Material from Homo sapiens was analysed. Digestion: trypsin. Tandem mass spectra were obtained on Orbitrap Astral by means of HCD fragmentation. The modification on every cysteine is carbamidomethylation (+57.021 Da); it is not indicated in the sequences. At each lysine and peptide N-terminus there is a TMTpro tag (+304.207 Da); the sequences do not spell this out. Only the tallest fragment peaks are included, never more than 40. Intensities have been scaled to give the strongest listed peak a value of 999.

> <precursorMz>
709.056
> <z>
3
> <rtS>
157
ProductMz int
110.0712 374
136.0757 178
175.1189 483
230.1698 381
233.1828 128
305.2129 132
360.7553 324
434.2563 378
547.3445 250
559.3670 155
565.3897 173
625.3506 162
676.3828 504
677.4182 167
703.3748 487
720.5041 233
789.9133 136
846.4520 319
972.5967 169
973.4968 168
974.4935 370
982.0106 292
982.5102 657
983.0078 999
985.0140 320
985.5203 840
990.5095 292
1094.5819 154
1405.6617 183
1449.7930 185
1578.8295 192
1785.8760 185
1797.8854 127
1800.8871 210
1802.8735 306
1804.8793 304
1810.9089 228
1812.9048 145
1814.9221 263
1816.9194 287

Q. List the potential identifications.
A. ELEAENYHDIKR
Certainty: confident, 99%

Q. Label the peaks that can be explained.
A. b3 (676.3828) | parent-NH3 3+ (703.3748) | y1 (175.1189) | b1 (434.2563) | Imm-H (110.0712) | y3 2+ (360.7553) | y11 2+ (846.4520) | b6 (990.5095) | b2 (547.3445) | y3 (720.5041) | y10 (1578.8295) | y9 (1449.7930) | b9 (1405.6617) | Imm-Y (136.0757) | y5 (972.5967) | b6-NH3 (973.4968) | y7 2+ (625.3506) | y10 2+ (789.9133) | tag ion (305.2129)

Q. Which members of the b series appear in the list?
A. b1, b2, b3, b6 and b9.

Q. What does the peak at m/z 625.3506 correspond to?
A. The peak at m/z 625.3506 is the ion y7 2+, which here means the last 7 residues (NYHDIKR), charge 2+.